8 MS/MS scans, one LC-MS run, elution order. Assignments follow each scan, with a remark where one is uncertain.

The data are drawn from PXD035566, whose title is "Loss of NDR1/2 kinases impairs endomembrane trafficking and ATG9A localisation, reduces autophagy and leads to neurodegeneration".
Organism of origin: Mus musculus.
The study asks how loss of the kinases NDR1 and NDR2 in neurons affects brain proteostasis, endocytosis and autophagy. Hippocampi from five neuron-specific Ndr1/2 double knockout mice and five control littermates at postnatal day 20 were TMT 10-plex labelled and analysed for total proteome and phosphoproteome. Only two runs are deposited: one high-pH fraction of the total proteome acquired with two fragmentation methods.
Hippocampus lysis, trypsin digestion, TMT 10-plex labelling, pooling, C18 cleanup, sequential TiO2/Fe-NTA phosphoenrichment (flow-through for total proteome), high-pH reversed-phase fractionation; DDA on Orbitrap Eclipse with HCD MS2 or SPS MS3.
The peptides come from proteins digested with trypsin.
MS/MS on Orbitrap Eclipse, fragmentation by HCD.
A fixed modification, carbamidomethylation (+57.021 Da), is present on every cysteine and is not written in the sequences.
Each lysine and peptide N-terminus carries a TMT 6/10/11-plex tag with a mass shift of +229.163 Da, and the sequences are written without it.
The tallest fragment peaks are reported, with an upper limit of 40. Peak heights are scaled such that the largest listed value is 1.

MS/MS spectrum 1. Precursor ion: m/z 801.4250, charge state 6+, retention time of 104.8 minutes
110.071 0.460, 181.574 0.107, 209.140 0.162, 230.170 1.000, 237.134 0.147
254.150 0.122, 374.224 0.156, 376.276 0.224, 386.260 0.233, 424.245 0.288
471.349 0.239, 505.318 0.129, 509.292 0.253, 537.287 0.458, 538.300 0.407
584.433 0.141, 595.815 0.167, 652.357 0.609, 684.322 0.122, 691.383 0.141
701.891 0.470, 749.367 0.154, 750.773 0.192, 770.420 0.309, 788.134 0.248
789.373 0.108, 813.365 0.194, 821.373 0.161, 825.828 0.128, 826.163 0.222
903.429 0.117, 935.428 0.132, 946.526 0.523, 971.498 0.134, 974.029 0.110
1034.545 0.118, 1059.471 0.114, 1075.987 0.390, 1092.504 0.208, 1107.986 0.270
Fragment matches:
376.276 y1
505.318 y2
691.383 y4
424.245 y5(2+)
538.300 y7(2+)
595.815 y8(2+)
652.357 y9(2+)
701.891 y10(2+)
770.420 y11(2+)
946.526 y15(2+)
788.134 y17(3+)
825.828 y18(3+)
374.224 b2
537.287 b3
684.322 b4
813.365 b5
821.373 b12(2+)
935.428 b14(2+)
1107.986 b17(2+)
749.367 b5-CH4SO
1092.504 b8-CH4SO
509.292 a3
209.140 int VH-CO
237.134 int VH
254.150 int PGV
471.349 int LK
584.433 int ILK
110.071 imm(H)
230.170 whole tag
826.163 y18(3+) isotope
Peptide candidates: {"GSYM(+15.99)EVEDNRSQVETEDLILKPGVVHVIDIDRGEEK with an M+1 precursor": 0.99}
Calculated mass: 4801.5053 Da | Intensity explained: 84% | Protein match: Aquaporin-4 (Aqp4, P55088) | Taxon: Mus musculus

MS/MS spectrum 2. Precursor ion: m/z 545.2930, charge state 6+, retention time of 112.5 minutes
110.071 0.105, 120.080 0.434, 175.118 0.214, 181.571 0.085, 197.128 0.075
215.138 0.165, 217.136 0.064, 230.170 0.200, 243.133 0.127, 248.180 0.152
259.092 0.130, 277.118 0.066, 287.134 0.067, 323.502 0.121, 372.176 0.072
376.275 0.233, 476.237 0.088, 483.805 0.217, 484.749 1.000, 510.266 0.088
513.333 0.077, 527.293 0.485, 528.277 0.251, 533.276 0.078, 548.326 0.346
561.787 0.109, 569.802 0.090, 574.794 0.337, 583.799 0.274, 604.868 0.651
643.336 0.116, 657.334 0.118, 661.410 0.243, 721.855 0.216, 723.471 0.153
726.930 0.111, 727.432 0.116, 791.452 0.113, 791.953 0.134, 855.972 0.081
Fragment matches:
376.275 y1
513.333 y2
723.471 y4
483.805 y6(2+)
548.326 y7(2+)
604.868 y8(2+)
661.410 y9(2+)
726.930 y10(2+)
791.452 y11(2+)
855.972 y12(2+)
484.749 b6(2+)
323.502 b6(3+)
533.276 b7(2+)
583.799 b8(2+)
657.334 b9(2+)
721.855 b10(2+)
476.237 b6-NH3(2+)
574.794 b8-H2O(2+)
215.138 int EL-CO
243.133 int EL
259.092 int EE
277.118 int FE
372.176 int ELE
110.071 imm(H)
120.080 imm(F)
230.170 whole tag
727.432 y10(2+) isotope
791.953 y11(2+) isotope
Peptide candidates: {"GRLHCDPTFELEEMILESRPLHK with an M+1 precursor": 0.99}
Calculated mass: 3264.7153 Da | Intensity explained: 77% | Protein match: Serine/threonine-protein kinase 32C (Stk32c, Q8QZV4) | Taxon: Mus musculus

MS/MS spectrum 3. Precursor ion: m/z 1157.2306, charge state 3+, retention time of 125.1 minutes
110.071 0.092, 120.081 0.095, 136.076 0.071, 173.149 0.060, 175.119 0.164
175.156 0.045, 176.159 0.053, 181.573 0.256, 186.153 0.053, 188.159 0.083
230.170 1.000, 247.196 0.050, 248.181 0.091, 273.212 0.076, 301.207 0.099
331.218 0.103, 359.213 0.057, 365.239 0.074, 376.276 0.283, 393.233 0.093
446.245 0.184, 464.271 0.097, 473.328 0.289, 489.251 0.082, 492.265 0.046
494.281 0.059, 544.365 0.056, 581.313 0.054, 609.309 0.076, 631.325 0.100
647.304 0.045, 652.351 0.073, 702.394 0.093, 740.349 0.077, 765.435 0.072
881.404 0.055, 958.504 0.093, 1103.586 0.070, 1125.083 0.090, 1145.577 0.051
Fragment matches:
376.276 y1
473.328 y2
544.365 y3
331.218 b1
446.245 b2
609.309 b3
740.349 b4
581.313 a3
120.081 imm(F)
136.076 imm(Y)
230.170 whole tag
Peptide candidates: {"TDYMVGSYGPRAEEYEFLTPMEEAPK with an M+1 precursor": 0.90}
Calculated mass: 3467.6671 Da | Intensity explained: 49% | Protein match: Rho GDP-dissociation inhibitor 1 (Arhgdia, Q99PT1) | Taxon: Mus musculus

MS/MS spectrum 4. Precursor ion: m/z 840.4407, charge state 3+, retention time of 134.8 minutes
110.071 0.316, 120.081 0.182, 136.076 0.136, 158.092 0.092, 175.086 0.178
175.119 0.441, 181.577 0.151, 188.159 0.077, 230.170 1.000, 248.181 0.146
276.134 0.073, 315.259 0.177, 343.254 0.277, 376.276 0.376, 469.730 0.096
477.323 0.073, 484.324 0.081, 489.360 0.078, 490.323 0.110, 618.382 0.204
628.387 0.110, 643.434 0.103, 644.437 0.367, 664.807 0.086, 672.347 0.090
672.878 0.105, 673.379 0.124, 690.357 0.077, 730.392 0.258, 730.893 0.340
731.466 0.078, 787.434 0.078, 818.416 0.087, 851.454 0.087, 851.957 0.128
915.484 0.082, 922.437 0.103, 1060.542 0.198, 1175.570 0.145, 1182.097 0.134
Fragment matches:
175.119 y1
690.357 y5
818.416 y6
1060.542 y8
1175.570 y9
343.254 b1
490.323 b2
618.382 b3
731.466 b4
672.878 b9(2+)
730.392 b10(2+)
851.454 b12(2+)
915.484 b13(2+)
158.092 y1-NH3
672.347 y5-H2O
315.259 a1
120.081 imm(F)
230.170 whole tag
673.379 b9(2+) isotope
730.893 b10(2+) isotope
851.957 b12(2+) isotope
Peptide candidates: {"LFQLNREVDDLEQW(+15.99)IAER": 0.70}

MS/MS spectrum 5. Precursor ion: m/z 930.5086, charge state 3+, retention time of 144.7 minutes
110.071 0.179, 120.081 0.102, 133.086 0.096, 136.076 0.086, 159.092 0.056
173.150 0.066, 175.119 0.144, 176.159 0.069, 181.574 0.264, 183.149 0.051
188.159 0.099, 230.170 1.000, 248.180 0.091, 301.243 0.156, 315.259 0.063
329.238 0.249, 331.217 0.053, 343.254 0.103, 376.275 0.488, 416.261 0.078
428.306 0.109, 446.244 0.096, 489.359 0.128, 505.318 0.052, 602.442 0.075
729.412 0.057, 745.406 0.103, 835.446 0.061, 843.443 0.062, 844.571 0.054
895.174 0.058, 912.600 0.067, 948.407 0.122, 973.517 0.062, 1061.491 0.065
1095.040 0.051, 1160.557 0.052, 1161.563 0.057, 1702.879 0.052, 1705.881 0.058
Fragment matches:
376.275 y1
489.359 y2
602.442 y3
844.571 y5
329.238 b1
428.306 b2
745.406 b4
973.517 b6
301.243 a1
159.092 imm(W)
230.170 whole tag
Peptide candidates: {"VVW(+15.99)DLDRPLETDCTLELLK": 0.35}

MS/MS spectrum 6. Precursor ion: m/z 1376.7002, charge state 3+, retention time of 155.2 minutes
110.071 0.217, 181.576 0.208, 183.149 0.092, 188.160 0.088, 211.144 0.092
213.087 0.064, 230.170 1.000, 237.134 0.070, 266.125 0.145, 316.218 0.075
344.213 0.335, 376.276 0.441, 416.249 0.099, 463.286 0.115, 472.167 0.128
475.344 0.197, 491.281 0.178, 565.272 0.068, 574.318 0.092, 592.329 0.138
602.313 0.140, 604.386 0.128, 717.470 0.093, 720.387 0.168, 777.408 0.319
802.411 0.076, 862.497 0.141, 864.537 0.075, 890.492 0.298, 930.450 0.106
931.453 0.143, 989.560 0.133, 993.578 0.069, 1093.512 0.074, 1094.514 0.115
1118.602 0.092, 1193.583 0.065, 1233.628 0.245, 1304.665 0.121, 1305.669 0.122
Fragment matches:
376.276 y1
475.344 y2
604.386 y3
717.470 y4
864.537 y5
993.578 y6
344.213 b1
491.281 b2
592.329 b3
720.387 b4
777.408 b5
890.492 b6
989.560 b7
1118.602 b8
1233.628 b9
1304.665 b10
574.318 b3-H2O
316.218 a1
463.286 a2
862.497 a6
183.149 int PL-CO
211.144 int PL
213.087 int PD
237.134 int VH
266.125 int HQ
472.167 int PDGSD
110.071 imm(H)
230.170 whole tag
1305.669 b10 isotope
Peptide candidates: {"NFTQGLVEDAPDGSDASPLVHQAEVAQQEFLEVK with an M+1 precursor": 0.60, "NFTQGLVEDAPDGSDASPLVHQAEVAQQ(+0.98)EFLEVK": 0.10, "NFTQGLVEDAPDGSDASPLVHQ(+0.98)AEVAQQEFLEVK": 0.10, "NFTQGLVEDAPDGSDASPLVHQAEVAQ(+0.98)QEFLEVK": 0.10}
Protein match: Microtubule-actin cross-linking factor 1, isoforms 1/2/3/4 (Macf1, Q9QXZ0) | Taxon: Mus musculus

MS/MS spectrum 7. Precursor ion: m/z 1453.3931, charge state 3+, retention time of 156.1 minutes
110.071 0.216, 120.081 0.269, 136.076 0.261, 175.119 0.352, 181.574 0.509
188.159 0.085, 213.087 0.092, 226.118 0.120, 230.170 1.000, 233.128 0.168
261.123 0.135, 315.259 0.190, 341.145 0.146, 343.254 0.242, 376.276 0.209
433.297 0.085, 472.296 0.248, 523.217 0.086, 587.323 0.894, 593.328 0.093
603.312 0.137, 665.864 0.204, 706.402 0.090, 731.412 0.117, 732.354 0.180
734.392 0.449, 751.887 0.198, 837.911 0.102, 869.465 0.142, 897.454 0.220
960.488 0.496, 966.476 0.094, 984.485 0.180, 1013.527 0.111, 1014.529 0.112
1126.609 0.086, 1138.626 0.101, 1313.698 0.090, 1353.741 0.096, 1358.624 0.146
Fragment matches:
376.276 y1
433.297 y2
593.328 y3
603.312 b3
732.354 b4
1013.527 b7
1126.609 b8
523.217 int PFYD
110.071 imm(H)
120.081 imm(F)
136.076 imm(Y)
230.170 whole tag
1014.529 b7 isotope
Peptide candidates: {"NMQEPIALHEM(+15.99)DTSNGVLLPFYDPDTSIIYLCGK with an M+2 precursor": 0.80}

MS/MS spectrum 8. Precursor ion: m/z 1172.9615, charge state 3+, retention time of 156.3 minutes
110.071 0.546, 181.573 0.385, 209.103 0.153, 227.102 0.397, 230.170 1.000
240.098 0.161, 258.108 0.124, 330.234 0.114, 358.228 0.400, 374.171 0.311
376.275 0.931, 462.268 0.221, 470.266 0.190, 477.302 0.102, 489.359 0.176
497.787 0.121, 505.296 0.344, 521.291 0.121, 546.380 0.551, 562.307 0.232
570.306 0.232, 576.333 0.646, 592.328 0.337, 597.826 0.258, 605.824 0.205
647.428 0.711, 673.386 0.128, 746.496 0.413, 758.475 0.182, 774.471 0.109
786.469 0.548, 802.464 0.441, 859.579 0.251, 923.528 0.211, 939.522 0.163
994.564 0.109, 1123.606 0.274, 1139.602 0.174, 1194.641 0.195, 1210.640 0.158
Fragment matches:
376.275 y1
489.359 y2
546.380 y3
647.428 y4
746.496 y5
859.579 y6
358.228 b1
505.296 b2
576.333 b3
673.386 b4
786.469 b5
923.528 b6
462.268 b6(2+)
994.564 b7
497.787 b7(2+)
1123.606 b8
562.307 b8(2+)
1194.641 b9
597.826 b9(2+)
330.234 a1
477.302 a2
758.475 a5
209.103 int HA
240.098 int EQ-H2O
258.108 int EQ
110.071 imm(H)
230.170 whole tag
Peptide candidates: {"QFAPIHAEAP(+15.99)EFIEM(+15.99)SVEQEILVTGIK": 0.60}